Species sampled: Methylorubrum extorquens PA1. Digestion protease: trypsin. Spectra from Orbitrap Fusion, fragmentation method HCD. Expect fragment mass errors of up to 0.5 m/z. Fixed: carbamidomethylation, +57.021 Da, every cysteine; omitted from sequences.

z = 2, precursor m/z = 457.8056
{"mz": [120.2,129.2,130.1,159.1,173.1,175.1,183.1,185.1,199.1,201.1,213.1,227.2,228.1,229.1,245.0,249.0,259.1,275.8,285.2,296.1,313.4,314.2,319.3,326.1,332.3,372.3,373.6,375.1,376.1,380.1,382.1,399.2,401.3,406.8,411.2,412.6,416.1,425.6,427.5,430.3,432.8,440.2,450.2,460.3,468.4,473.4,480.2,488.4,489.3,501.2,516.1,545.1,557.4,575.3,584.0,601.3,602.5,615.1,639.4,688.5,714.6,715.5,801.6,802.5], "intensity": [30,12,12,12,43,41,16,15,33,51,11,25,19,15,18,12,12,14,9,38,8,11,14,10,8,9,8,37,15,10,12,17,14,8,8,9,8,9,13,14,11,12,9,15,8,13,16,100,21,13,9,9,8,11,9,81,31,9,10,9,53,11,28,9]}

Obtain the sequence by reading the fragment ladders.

The 2+ precursor ion, m/z 457.8056, has neutral mass 913.597 Da.

y series | from C-terminus | start H2O + H+ (19.018):
y1 175.1: +156.1 = R
y3 375.1: +200.0 = a mass that would fit A + E, or L/I + S, or T + V
y4 488.4: +113.3 = L/I
y5 601.3: +112.9 = L/I
y6 714.6: +113.3 = L/I
y7 801.6: +87.0 = S
Final y -> MH+: 113.0 = L/I

b ladder as read from the N-terminus, with a proton (1.007) as the base:
b2 201.1: +200.1 = a mass that would fit A + E, or L/I + S, or T + V
b3 314.2: +113.1 = L/I
b(n) 639.4: +325.2 = an unread stretch
What is left from the last b ion to MH+ less water: 257.2 = a mass that would fit A + W, or C(+57.02) + P, or E + K/Q, or R + T

Between the cleavages of b 639.4 and y 375.1, by the precursor mass: 98.9 = V
Between the cleavages of b 639.4 and y 175.1, by the precursor mass: 101.1 = T

Assigned peptide LSLLLVTR, theoretical mass 913.596 Da. Note that the steps do not separate L from I.

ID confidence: confident, 99%
What each peak is:
173.1: a2
175.1: y1
183.1: b2-18
201.1: b2
296.1: b3-18
314.2: b3
375.1: y3
488.4: y4
489.3: y4 isotope
601.3: y5
602.5: y5 isotope
639.4: b6
714.6: y6
715.5: y6 isotope
801.6: y7
802.5: y7 isotope